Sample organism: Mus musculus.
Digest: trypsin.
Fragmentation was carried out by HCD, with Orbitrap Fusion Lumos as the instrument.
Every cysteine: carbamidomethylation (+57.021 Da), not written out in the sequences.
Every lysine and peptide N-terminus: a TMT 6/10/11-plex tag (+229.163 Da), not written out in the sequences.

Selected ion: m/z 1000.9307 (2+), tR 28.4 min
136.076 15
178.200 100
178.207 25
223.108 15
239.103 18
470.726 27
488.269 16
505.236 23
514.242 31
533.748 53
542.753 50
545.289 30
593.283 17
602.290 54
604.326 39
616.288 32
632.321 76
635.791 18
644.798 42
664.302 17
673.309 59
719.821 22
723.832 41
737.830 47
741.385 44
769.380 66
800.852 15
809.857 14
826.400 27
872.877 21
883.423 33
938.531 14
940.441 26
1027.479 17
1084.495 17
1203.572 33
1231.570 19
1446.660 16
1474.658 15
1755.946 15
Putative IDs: {"GGSGGSHGGGSGFGGESGGSYG": "confident, 99%"}
Molecular formula: C78[13C]4H118N25[15N]O33
Calculated monoisotopic mass: 1999.8459 Da
Bonds covered: 15 of 21
Source protein: Keratin, type I cytoskeletal 9 (KRT9, P35527)
Location: 580-601
Interpreted peaks:
136.076: imm. Y
239.103: y2
488.269: b4
505.236: b11-H2O^2
514.242: b11^2
533.748: b12-H2O^2
542.753: b12^2
545.289: b5
604.326: a6
616.288: b13^2
632.321: b6
635.791: b14-H2O^2
644.798: b14^2
664.302: b15-H2O^2
673.309: b15^2
737.830: b16^2
741.385: a7
769.380: b7
800.852: b18-H2O^2
809.857: b18^2
826.400: b8
872.877: b20-H2O^2
883.423: b9
940.441: b10
1027.479: b11
1084.495: b12
1203.572: a13
1231.570: b13
1446.660: a16
1474.658: b16